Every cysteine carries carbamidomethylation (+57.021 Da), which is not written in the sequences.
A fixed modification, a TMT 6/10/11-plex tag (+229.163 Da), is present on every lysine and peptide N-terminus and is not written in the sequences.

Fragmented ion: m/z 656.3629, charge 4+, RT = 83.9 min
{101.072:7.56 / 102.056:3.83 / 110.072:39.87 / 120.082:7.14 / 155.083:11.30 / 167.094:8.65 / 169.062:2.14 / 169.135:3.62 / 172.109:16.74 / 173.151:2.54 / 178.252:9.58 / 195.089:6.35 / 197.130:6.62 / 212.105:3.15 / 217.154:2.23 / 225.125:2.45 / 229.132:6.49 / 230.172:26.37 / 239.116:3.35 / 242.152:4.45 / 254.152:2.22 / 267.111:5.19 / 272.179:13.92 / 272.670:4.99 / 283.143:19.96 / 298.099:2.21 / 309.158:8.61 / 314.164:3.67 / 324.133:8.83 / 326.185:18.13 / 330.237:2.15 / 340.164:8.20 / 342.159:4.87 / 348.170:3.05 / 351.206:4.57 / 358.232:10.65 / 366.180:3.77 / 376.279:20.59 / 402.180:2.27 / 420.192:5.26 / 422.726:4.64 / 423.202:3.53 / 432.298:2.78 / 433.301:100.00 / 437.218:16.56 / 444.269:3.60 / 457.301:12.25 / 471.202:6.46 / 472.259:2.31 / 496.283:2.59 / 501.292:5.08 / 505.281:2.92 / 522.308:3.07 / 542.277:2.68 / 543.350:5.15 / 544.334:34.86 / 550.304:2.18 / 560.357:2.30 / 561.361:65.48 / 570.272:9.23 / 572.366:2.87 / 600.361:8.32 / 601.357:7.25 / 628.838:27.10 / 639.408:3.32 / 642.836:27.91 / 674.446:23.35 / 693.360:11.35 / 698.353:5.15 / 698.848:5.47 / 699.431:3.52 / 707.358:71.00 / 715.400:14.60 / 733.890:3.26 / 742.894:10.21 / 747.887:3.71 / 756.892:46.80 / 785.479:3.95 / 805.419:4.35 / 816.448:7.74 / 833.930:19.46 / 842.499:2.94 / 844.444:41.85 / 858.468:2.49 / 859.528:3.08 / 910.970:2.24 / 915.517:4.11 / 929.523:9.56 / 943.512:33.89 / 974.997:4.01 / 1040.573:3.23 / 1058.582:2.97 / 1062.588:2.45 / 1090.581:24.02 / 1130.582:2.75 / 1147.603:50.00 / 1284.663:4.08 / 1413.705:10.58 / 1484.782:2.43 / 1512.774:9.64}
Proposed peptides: {"QVSGNEVFGHEVPGPGQLQGK": "99%"}
Modified residues: only the fixed ones; Molecular formula: C110[13C]8H186N30[15N]2O35; Mass error: +9.8 ppm; Bonds covered: 20 of 20; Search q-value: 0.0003; From protein: Cobalamin (Vitamin B12) biosynthesis CbiG protein (Dhaf_1299, B8G237); Observed mass: 2621.422 Da
What each peak is: 101.072 [imm. Q] | 102.056 [imm. E] | 110.072 [imm. H] | 120.082 [imm. F] | 155.083 [int PG] | 167.094 [int GH-CO] | 169.135 [int VP-CO] | 195.089 [int GH] | 197.130 [int VP] | 212.105 [int GPG] | 217.154 [y2++] | 230.172 [cleaved tag] | 239.116 [int HE-CO] | 242.152 [int QL] | 254.152 [int VPG] | 267.111 [int HE] | 272.670 [y3-NH3++] | 283.143 [int PGQ] | 309.158 [int PGPG] | 324.133 [int GHE] | 330.237 [a1] | 340.164 [int GPGQ] | 342.159 [int FGH] | 348.170 [int HEV-H2O] | 351.206 [int VPGP] | 358.232 [b1] | 366.180 [int HEV] | 376.279 [y1] | 423.202 [int GHEV] | 433.301 [y2] | 437.218 [int PGPGQ] | 457.301 [b2] | 471.202 [int FGHE] | 543.350 [y3-H2O] | 544.334 [b3] | 550.304 [int PGPGQL] | 561.361 [y3] | 601.357 [b4] | 642.836 [b10++] | 674.446 [y4] | 698.353 [b11-H2O++] | 698.848 [b11-NH3++] | 707.358 [b11++] | 715.400 [b5] | 747.887 [b12-H2O++] | 756.892 [b12++] | 785.479 [y5-NH3] | 805.419 [b13++] | 816.448 [a6] | 833.930 [b14++] | 842.499 [y6-NH3] | 844.444 [b6] | 859.528 [y6] | 910.970 [b16++] | 915.517 [a7] | 943.512 [b7] | 974.997 [b17++] | 1062.588 [a8] | 1090.581 [b8] | 1130.582 [b9-NH3] | 1147.603 [b9] | 1284.663 [b10] | 1413.705 [b11] | 1484.782 [a12] | 1512.774 [b12]

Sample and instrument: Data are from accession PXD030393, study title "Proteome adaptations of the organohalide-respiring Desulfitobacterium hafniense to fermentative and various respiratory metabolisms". Biological source: Desulfitobacterium hafniense DCB-2. Proteolysis: trypsin. Recorded with HCD fragmentation (instrument: Orbitrap Fusion Lumos).